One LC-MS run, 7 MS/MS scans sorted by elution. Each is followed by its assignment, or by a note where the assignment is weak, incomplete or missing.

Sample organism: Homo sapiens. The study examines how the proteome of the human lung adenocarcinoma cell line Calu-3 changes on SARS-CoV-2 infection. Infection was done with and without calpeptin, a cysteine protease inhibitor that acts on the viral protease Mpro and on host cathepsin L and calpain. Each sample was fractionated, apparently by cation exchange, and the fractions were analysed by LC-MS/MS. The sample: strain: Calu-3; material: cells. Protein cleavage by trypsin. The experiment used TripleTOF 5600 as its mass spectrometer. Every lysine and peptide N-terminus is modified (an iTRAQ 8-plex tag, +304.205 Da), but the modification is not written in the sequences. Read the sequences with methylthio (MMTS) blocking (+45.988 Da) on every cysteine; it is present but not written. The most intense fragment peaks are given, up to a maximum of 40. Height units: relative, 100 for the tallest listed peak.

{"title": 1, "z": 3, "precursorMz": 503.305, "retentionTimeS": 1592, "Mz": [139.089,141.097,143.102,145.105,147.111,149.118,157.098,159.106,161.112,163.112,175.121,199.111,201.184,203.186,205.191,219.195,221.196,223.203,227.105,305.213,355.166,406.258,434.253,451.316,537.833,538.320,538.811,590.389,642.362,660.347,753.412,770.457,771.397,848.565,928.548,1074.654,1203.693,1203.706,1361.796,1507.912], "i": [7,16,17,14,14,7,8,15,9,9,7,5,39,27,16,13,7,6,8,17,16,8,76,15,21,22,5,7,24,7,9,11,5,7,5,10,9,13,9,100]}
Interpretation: EPEQLRK
How sure: 0.80
Neutral mass: 1506.893 Da
Peak labels:
  305.213 intact tag
  406.258 a1
  434.253 b1
  451.316 y1
  537.833 y6^2
  590.389 y2-NH3
  660.347 b3
  848.565 y4
  1074.654 y6

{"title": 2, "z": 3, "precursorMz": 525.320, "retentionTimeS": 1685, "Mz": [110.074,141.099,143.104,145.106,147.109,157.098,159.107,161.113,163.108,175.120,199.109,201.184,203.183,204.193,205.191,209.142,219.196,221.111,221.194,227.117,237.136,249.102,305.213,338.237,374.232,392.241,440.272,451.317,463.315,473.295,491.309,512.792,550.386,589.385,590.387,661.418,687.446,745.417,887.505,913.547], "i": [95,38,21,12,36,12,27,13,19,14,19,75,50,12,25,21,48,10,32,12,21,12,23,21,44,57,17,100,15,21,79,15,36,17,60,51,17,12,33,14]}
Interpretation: SVVAPEHVK
How sure: 0.99
Share of listed intensity explained: 51% | Cleavages seen: 7 of 8 | Neutral mass: 1572.938 Da | Stretches of unproven order: P5-E6
Peak labels:
  110.074 Imm-H
  237.136 int HV
  305.213 intact tag
  392.241 b1
  451.317 y1
  463.315 a2
  473.295 b2-H2O
  491.309 b2
  512.792 b7^2
  550.386 y2
  590.387 b3
  661.418 b4
  687.446 y3
  887.505 b6
  913.547 y5

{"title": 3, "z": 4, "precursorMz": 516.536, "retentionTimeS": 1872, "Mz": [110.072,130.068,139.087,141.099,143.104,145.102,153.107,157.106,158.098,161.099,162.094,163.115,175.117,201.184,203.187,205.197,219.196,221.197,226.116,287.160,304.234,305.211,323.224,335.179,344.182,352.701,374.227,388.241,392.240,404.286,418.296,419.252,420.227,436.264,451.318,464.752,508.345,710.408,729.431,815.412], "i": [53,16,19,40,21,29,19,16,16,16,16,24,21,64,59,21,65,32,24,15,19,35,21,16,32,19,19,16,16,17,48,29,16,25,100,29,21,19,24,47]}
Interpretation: MHNQIPQVTSDGK
How sure: 0.99
Share of listed intensity explained: 32% | Cleavages seen: 7 of 12 | Neutral mass: 2062.115 Da | Stretches of unproven order: M1-H2, P6-T9, S10-D11
Peak labels:
  110.072 Imm-H
  287.160 b2^2
  305.211 intact tag
  335.179 b3-H2O^2
  344.182 b3^2
  451.318 y1
  464.752 b5^2
  508.345 y2
  710.408 y4
  815.412 b4

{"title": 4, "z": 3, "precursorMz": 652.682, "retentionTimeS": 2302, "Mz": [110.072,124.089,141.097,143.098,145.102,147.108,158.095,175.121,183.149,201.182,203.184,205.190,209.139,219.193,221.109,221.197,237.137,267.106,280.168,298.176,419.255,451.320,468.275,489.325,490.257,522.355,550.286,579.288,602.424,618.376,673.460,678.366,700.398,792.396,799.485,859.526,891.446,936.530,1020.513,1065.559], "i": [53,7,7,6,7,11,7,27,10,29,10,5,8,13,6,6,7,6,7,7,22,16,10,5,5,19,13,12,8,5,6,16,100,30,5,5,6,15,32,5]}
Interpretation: NMQNVEHVPLSLDR
How sure: 0.99
Share of listed intensity explained: 65% | Cleavages seen: 10 of 13 | Neutral mass: 1955.024 Da | Stretches of unproven order: P9-L10, S11-D13
Peak labels:
  110.072 Imm-H
  158.095 y1-NH3
  175.121 y1
  209.139 int HV-CO
  237.137 int HV
  280.168 int PLS-H2O
  298.176 int PLS
  419.255 b1
  490.257 y4
  550.286 b2
  579.288 b7^2
  678.366 b3
  700.398 y6
  792.396 b4
  891.446 b13^2
  936.530 y8
  1020.513 b6
  1065.559 y9

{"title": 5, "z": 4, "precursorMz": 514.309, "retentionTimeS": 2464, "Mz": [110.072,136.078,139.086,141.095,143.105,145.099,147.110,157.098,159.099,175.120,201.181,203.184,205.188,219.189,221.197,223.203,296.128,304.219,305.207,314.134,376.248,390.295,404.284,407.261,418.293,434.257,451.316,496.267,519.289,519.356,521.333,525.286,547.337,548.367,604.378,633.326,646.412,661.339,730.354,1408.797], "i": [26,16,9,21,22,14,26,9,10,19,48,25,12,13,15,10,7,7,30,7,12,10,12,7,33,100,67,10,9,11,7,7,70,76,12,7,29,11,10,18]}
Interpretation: ELVPPDTLHSLPK
How sure: 0.90
Share of listed intensity explained: 46% | Cleavages seen: 5 of 12 | Neutral mass: 2053.207 Da | Stretches of unproven order: P4-L11
Peak labels:
  110.072 Imm-H
  314.134 int PDT
  407.261 int LVPP
  434.257 b1
  451.316 y1
  547.337 b2
  548.367 y2
  646.412 b3
  1408.797 y10

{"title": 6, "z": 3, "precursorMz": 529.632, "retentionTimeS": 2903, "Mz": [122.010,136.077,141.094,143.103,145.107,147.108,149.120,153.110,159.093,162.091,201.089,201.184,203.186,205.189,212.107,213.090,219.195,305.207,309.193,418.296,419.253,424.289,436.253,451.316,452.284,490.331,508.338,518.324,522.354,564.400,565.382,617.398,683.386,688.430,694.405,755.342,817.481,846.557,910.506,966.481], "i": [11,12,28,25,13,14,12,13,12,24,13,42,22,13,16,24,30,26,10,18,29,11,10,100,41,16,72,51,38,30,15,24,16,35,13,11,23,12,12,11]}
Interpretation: NVVAECLGK
How sure: 0.99
Share of listed intensity explained: 38% | Cleavages seen: 8 of 8 | Neutral mass: 1585.874 Da | Stretches of unproven order: none
Peak labels:
  419.253 b1
  451.316 y1
  490.331 a2
  508.338 y2
  518.324 b2
  617.398 b3
  688.430 b4
  817.481 b5
  966.481 b6

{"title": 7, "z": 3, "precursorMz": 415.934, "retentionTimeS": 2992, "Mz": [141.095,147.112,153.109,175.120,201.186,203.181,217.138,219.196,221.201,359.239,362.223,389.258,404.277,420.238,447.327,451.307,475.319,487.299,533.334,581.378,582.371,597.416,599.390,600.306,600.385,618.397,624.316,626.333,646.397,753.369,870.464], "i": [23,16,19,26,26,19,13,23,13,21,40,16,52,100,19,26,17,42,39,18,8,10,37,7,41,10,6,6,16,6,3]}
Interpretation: DLLLQALR
How sure: 0.99
Share of listed intensity explained: 40% | Cleavages seen: 6 of 7 | Neutral mass: 1244.780 Da | Stretches of unproven order: A6-L7
Peak labels:
  175.120 y1
  359.239 y3
  420.238 b1
  487.299 y4
  533.334 b2
  600.385 y5
  646.397 b3